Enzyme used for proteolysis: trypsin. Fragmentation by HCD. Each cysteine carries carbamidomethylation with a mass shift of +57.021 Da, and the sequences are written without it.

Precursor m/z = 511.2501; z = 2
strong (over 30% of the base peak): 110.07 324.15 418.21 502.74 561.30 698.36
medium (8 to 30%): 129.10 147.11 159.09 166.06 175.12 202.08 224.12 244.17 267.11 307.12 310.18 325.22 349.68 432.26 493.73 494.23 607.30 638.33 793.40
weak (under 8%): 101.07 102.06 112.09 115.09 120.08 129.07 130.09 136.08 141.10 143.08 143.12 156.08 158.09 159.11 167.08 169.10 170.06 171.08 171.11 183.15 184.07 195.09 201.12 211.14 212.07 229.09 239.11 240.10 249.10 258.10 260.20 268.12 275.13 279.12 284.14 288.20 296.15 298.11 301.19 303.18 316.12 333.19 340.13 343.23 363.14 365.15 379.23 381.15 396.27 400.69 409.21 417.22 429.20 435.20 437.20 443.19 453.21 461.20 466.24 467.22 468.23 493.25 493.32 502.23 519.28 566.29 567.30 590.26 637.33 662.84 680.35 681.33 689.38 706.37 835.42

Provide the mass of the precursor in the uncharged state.
1020.486 Da, where the mass equals 2 times (m/z − 1.00728).

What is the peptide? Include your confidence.
WHHEVSAR
ID confidence: very high

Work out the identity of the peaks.
102.06 -> immonium E, 110.07 -> immonium H, 112.09 -> immonium R-NH3, 158.09 -> y1-NH3, 159.09 -> immonium W, 175.12 -> y1, 275.13 -> internal-HH, 296.15 -> a2, 324.15 -> b2, 333.19 -> y3, 349.68 -> y6++, 409.21 -> y7-H2O++, 418.21 -> y7++, 432.26 -> y4, 443.19 -> b3-H2O, 453.21 -> internal-HEVS, 461.20 -> b3, 502.74 -> prec-NH3++, 561.30 -> y5, 680.35 -> y6-H2O, 681.33 -> y6-NH3, 698.36 -> y6, 835.42 -> y7

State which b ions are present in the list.
b2 and b3.

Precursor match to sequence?
-3.2 ppm, based on a calculated m/z of 511.2518.

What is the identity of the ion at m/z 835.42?
m/z 835.42 = y7; the last 7 residues (HHEVSAR), charge 1+.